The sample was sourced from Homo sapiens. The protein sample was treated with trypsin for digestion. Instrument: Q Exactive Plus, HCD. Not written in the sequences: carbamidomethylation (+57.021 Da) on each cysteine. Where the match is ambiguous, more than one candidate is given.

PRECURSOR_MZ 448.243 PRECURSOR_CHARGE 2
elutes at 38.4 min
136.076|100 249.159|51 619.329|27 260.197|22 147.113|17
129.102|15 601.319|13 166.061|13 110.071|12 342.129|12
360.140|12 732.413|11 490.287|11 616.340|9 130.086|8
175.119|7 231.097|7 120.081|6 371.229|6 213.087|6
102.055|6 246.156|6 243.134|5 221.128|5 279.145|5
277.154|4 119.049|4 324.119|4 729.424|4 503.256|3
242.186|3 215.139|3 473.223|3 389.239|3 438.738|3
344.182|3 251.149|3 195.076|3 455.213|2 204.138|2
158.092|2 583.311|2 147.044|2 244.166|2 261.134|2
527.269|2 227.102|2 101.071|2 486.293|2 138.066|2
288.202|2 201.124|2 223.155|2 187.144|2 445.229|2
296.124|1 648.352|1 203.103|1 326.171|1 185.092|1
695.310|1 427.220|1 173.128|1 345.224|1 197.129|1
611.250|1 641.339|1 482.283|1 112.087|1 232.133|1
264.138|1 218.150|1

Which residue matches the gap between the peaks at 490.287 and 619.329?
The distance between the peaks is 129.042, which fits the residue mass of glutamate (E), 129.043.

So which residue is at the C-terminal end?
Lysine [K].

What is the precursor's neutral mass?
(m/z − 1.00728) × 2 = 894.471 Da.

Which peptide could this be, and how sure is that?
YIETELK - very high

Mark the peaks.
147.113	y1
260.197	y2
389.239	y3
490.287	y4
619.329	y5
732.413	y6
277.154	b2
129.102	y1-H2O
130.086	y1-NH3
242.186	y2-H2O
371.229	y3-H2O
601.319	y5-H2O
249.159	a2
203.103	internal ET-CO
213.087	internal ET-H2O
215.139	internal IE-CO
231.097	internal ET
243.134	internal IE
326.171	internal IET-H2O
342.129	internal ETE-H2O
344.182	internal IET
360.140	internal ETE
473.223	internal IETE
102.055	immonium E
136.076	immonium Y

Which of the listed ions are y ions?
y1, y2, y3, y4, y5 and y6.

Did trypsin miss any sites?
Missed cleavages: none.